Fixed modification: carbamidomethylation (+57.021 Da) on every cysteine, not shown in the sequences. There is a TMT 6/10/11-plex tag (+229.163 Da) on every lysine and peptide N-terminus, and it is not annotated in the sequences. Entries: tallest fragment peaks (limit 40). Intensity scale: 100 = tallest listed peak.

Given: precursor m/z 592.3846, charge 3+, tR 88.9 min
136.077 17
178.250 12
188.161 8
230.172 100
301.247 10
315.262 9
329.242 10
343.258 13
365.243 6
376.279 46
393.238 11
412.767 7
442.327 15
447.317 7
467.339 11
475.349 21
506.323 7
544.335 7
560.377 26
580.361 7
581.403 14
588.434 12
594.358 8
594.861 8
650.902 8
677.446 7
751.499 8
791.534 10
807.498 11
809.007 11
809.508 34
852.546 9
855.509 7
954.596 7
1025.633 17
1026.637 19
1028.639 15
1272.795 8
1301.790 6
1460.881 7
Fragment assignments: 376.279 -> y1 +K, 475.349 -> y2 +V, 588.434 -> y3 +L, 751.499 -> y4 +Y, 852.546 -> y5 +T, 343.258 -> b1 +I, 442.327 -> b2 +V, 412.767 -> b5++ +RPE, 594.358 -> b8++ +VTY, 650.902 -> b9++ +L, 580.361 -> y8-H2O++, 581.403 -> b3-NH3, 807.498 -> b5-NH3, 315.262 -> a1, 136.077 -> Imm-Y, 230.172 -> tag ion, 594.861 -> b8++ iso1
ID: IVRPEVTYLVK 0.99
Chemical formula: C78[13C]8H145N17[15N]2O20
Monoisotopic mass: 1774.1122 Da
Precursor error: +11.1 ppm
Explained intensity: 54%
Observed mass: 1774.132 Da
Specificity: one end was not made by the enzyme
Order not shown by the fragments: R3-E5

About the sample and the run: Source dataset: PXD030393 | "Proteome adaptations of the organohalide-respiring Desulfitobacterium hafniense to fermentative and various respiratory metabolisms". Material from Desulfitobacterium hafniense DCB-2 was analysed. Recorded for this sample: strain: DCB-2; material: cells; extract: OFF-Gel peptide fraction; fraction: 12. Digested with trypsin. Setup: Orbitrap Fusion Lumos, HCD.